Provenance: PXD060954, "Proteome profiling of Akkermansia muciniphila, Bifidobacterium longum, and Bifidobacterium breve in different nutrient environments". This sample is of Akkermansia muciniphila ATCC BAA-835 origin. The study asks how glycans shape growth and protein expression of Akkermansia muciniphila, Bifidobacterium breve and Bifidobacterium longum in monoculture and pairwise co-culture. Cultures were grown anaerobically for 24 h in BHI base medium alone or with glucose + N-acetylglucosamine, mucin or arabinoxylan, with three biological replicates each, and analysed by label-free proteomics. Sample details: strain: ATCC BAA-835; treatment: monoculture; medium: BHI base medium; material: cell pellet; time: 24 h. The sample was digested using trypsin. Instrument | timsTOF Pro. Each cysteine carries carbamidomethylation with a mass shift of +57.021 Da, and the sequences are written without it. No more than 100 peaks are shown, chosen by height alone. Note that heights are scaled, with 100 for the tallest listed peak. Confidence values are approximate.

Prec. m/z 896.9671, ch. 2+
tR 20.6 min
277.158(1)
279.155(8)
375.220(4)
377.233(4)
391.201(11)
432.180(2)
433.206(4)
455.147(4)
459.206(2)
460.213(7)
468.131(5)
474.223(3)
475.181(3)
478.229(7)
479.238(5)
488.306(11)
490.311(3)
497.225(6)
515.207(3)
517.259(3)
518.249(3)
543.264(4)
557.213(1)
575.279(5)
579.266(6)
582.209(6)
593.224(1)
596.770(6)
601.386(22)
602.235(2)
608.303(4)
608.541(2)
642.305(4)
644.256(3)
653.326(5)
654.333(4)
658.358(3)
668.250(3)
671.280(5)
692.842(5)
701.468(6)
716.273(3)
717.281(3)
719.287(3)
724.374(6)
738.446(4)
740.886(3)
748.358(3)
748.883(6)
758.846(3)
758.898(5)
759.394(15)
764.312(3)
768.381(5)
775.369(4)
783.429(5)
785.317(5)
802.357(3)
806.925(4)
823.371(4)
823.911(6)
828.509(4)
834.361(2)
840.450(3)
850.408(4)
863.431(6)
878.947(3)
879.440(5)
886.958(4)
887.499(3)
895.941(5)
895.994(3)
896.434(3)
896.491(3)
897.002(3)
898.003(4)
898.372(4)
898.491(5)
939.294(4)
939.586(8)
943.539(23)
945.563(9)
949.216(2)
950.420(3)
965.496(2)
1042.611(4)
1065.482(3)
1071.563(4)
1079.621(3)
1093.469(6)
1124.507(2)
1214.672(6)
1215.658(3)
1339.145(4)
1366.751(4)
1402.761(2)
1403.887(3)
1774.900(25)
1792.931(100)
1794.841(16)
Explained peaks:
277.158 b2
375.220 y3
391.201 b3
460.213 b4-H2O
478.229 b4
488.306 y4
579.266 b5
601.386 y5
658.358 y13^2+
758.898 y15^2+
806.925 y16-NH3^2+
828.509 y8
850.408 b8
943.539 y9
1042.611 y10
1065.482 a11
1093.469 b11
1214.672 y12
1402.761 y14
1792.931 precursor
Peptide call: YLNSTGDVDGAVLILDK [99%]
Modified residues: none; Formula: C79H129N19O28; Theoretical neutral mass: 1791.9254 Da; Precursor error: -3.2 ppm; Share of listed intensity explained: 40%; Backbone bonds with an ion: 11 of 16; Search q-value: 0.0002; Taxon: Akkermansia muciniphila; Neutral mass: 1791.920 Da; Termini: one end was not made by the enzyme; Residues whose order the peaks leave open: Y1-L2, G6-D7, G10-A11, L15-K17